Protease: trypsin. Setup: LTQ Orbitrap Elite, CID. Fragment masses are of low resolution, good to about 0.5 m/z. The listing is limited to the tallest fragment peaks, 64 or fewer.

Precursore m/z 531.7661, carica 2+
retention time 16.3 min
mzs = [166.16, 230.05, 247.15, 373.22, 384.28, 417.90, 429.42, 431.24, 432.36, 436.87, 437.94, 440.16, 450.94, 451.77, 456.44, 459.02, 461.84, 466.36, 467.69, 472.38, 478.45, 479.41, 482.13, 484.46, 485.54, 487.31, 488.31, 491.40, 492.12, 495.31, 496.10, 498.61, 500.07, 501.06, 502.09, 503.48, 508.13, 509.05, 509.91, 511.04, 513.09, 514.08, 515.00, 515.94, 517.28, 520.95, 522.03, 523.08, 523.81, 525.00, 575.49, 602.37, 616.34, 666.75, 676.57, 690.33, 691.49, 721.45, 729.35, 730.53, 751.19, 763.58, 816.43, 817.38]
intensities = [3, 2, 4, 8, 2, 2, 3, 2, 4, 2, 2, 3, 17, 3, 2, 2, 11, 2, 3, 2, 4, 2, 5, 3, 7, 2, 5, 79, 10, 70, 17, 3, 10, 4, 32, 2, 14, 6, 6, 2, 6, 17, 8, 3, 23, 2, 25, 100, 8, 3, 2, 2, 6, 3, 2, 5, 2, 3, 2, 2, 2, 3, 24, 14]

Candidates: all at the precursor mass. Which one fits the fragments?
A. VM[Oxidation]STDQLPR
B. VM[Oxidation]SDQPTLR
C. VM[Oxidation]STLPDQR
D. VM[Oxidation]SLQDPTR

VM[Oxidation]SLQDPTR, labeled D.

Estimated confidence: near certain
Peak annotations: 247.15 b2, 373.22 y3, 488.31 y4, 523.08 precursor-18^2, 616.34 y5, 690.33 b6, 691.49 b6 M+1, 729.35 y6, 816.43 y7, 817.38 y7 M+1